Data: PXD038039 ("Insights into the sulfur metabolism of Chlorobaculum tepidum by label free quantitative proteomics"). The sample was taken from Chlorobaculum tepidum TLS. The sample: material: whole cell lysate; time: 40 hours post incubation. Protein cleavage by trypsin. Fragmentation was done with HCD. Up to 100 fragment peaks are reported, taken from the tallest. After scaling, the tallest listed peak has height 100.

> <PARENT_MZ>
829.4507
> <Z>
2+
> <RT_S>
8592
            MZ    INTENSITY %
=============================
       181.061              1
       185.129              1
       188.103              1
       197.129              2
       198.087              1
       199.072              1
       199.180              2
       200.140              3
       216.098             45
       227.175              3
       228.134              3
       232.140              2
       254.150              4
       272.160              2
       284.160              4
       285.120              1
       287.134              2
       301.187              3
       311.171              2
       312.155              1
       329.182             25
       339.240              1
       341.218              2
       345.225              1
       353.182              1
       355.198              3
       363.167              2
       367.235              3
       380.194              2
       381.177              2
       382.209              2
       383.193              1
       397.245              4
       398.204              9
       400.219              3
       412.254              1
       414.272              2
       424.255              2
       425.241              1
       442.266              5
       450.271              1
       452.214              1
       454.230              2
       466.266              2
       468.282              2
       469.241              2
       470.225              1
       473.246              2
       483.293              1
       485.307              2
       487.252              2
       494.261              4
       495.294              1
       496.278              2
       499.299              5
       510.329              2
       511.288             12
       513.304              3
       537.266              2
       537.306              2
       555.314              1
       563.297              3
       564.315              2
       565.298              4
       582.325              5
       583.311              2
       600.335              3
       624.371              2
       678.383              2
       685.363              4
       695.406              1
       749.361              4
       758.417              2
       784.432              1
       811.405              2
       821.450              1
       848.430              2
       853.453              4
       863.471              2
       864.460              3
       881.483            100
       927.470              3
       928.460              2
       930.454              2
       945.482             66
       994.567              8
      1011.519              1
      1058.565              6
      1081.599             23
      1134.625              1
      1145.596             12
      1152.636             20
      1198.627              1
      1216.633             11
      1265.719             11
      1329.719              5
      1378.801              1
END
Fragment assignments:
232.140	y2+
345.225	y3+
563.297	y5+
749.361	y7+
848.430	y8+
945.482	y9+
473.246	y9++
1058.565	y10+
1145.596	y11+
1216.633	y12+
1329.719	y13+
216.098	b2+
329.182	b3+
442.266	b4+
513.304	b5+
600.335	b6+
499.299	y5-CH4SO+
685.363	y7-CH4SO+
784.432	y8-CH4SO+
881.483	y9-CH4SO+
927.470	y9-H2O+
928.460	y9-NH3+
994.567	y10-CH4SO+
1081.599	y11-CH4SO+
1152.636	y12-CH4SO+
1198.627	y12-H2O+
1265.719	y13-CH4SO+
1378.801	y14-CH4SO+
198.087	b2-H2O+
199.072	b2-NH3+
311.171	b3-H2O+
312.155	b3-NH3+
424.255	b4-H2O+
425.241	b4-NH3+
495.294	b5-H2O+
496.278	b5-NH3+
582.325	b6-H2O+
583.311	b6-NH3+
695.406	b7-H2O+
188.103	a2+
301.187	a3+
414.272	a4+
485.307	a5+
185.129	internal-LA
197.129	internal-PV
199.180	internal-IL-CO
200.140	internal-NI-CO
227.175	internal-IL
228.134	internal-NI
254.150	internal-PVG
272.160	internal-LAS
341.218	internal-NIL
367.235	internal-IPVG
383.193	internal-PVGE
397.245	internal-SIPV
412.254	internal-NILA
454.230	internal-PVGEA
Interpretation: TNILASIPVGEAM(ox)LGR (very strong, 99%)
Molecular formula: C71H124N20O23S; Monoisotopic mass: 1656.8869 Da; Error: -0.0 ppm; Backbone bonds with an ion: 11 of 15; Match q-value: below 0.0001; Source protein: ATP synthase subunit alpha (atpA, Q8KAW8); Location: 93-108; Organism: Chlorobaculum tepidum; Measured neutral mass: 1656.887 Da; Order not shown by the fragments: T1-N2, G10-E11, A12-M13, G15-R16